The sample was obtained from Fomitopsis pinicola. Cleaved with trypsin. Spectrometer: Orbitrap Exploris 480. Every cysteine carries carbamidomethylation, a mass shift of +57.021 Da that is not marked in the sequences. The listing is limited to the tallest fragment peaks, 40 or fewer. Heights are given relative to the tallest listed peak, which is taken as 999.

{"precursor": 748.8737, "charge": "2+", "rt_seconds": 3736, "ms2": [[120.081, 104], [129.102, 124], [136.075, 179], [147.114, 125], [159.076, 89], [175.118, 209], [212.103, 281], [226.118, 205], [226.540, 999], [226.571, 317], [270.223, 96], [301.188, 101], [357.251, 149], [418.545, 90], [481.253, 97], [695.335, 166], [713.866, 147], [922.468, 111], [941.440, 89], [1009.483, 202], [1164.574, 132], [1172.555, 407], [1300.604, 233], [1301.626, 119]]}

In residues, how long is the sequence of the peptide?
The peptide is 12 residues long.

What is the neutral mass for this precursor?
Taking the proton mass 1.00728 off the m/z and then multiplying by 2 gives 1495.733 Da.

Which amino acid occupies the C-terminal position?
Arginine (R).

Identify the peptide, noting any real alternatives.
VPQYSNILEYDR
Conf.: 99%
Could also be: none in contention

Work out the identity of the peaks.
136.075 Imm-Y, 175.118 y1, 695.335 y5, 922.468 y7, 1009.483 y8, 1172.555 y9, 1300.604 y10

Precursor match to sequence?
m/z calculated: 748.8726. Resulting error: +1.4 ppm.

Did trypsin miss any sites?
Zero.

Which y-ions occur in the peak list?
y1, y5, y7, y8, y9 and y10.

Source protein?
Zn(2)-C6 fungal-type domain-containing protein (FOMPIDRAFT_1142296, S8EEH4, Fomitopsis schrenkii), residues 451 to 462.